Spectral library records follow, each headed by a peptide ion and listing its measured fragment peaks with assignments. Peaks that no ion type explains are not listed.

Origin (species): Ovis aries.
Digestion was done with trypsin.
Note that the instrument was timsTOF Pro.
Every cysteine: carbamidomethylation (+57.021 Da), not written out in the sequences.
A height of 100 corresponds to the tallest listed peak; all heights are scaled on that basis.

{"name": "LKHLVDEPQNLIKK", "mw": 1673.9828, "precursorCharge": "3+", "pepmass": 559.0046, "mz_values": [275.206, 340.163, 379.249, 388.291, 418.240, 420.766, 453.243, 466.768, 492.328, 501.377, 587.804, 835.466, 840.540, 969.589], "intensity_values": [33, 42, 25, 37, 91, 100, 64, 22, 69, 53, 77, 31, 82, 21], "assignment": ["y2", "int(PQN)", "b3", "y3", "b7++", "y7++", "int(PQNL)", "b8++", "b4", "y4", "b10++", "b7", "y7", "y8"]}
Match probability: 99%

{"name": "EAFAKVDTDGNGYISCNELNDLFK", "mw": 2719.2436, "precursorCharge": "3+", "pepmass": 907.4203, "mz_values": [201.088, 294.181, 522.294, 547.289, 574.767, 576.764, 594.267, 603.271, 611.775, 620.289, 636.331, 646.369, 667.822, 676.307, 676.821, 684.808, 732.338, 741.353, 749.416, 901.415, 901.750, 977.448, 992.507, 1148.988, 1152.528, 1205.546, 1222.522, 1239.566, 1352.656, 1368.585], "intensity_values": [12, 12, 13, 11, 36, 16, 34, 83, 11, 38, 37, 20, 12, 26, 68, 21, 33, 16, 53, 10, 29, 14, 27, 11, 17, 44, 11, 100, 35, 14], "assignment": ["b2", "y2", "y4", "b5", "b11++", "y9++", "b12-H2O++", "b12++", "y10-NH3++", "y10++", "y5", "b6", "y11-H2O++", "b13-NH3++", "y11++", "b13++", "b14-H2O++", "b14++", "y6", "precursor-H2O+++", "precursor-NH3+++", "b9", "y8", "b21-NH3++", "y9", "b12", "y10-NH3", "y10", "y11", "b13"]}
Match probability: 99%

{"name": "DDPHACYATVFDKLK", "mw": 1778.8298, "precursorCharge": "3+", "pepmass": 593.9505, "mz_values": [260.198, 357.211, 430.155, 465.173, 466.188, 503.321, 517.263, 536.214, 588.287, 630.255, 650.385, 696.232, 749.457, 850.515, 859.305, 930.346, 1315.647], "intensity_values": [7, 12, 6, 28, 22, 8, 8, 19, 17, 7, 100, 13, 24, 14, 22, 13, 7], "assignment": ["y2", "int(DKL)", "b7++", "b4", "int(PHAC)", "y4", "y13+++", "b5", "precursor-NH3+++", "b11-H2O++", "y5", "b6", "y6", "y7", "b7", "b8", "y11"]}
Match probability: 99%

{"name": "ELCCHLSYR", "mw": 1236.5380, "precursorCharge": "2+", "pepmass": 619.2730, "mz_values": [251.150, 338.183, 408.189, 425.214, 489.700, 498.212, 538.295, 554.754, 610.271, 675.357, 682.243, 835.386, 882.354, 995.425], "intensity_values": [13, 13, 13, 100, 15, 79, 79, 30, 75, 66, 27, 43, 14, 51], "assignment": ["int(HL)", "y2", "y3-NH3", "y3", "y7-NH3++", "y7++", "y4", "y8++", "precursor-H2O++", "y5", "b5-H2O", "y6", "b7-H2O", "y7"]}
Match probability: 99%